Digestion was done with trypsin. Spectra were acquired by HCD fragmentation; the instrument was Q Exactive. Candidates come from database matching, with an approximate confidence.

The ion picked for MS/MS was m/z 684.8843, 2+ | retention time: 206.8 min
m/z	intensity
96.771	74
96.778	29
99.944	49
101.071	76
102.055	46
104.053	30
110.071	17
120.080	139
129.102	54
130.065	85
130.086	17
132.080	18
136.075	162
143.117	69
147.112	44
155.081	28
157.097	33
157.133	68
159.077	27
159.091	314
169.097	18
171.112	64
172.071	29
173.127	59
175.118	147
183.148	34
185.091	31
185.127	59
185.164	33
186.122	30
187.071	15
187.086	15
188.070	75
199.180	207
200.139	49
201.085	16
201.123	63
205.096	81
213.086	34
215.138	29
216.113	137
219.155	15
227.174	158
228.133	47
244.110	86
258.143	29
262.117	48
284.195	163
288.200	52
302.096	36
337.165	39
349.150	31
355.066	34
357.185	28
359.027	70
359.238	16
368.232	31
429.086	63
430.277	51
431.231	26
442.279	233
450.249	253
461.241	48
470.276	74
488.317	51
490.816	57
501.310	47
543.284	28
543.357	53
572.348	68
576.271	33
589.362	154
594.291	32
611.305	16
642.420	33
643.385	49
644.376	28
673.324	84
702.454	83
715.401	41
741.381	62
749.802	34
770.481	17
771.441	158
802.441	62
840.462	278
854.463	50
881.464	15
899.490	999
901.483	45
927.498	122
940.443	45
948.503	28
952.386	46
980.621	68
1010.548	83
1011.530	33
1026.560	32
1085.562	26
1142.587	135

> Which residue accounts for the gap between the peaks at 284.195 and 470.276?
The spacing of 186.081 matches tryptophan (W), whose residue mass is 186.079.

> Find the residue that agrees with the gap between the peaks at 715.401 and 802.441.
Difference 87.040, in line with serine (S) (residue mass 87.032).

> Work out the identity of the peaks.
175.12,y1
288.20,y2
359.24,y3
430.28,y4
543.36,y5
715.40,y7
802.44,y8
899.49,y9
450.25,y9++
1085.56,y10
543.28,y10++
1142.59,y11
227.17,b2
284.20,b3
470.28,b4
1010.55,b10
881.46,y9-H2O
199.18,a2
442.28,a4
159.09,imm(W)

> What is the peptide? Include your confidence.
LLGWPSGDLAALR
P(correct): 99%

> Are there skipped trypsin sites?
Missed sites: 0.

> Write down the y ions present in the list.
y1, y2, y3, y4, y5, y7, y8, y9, y10 and y11.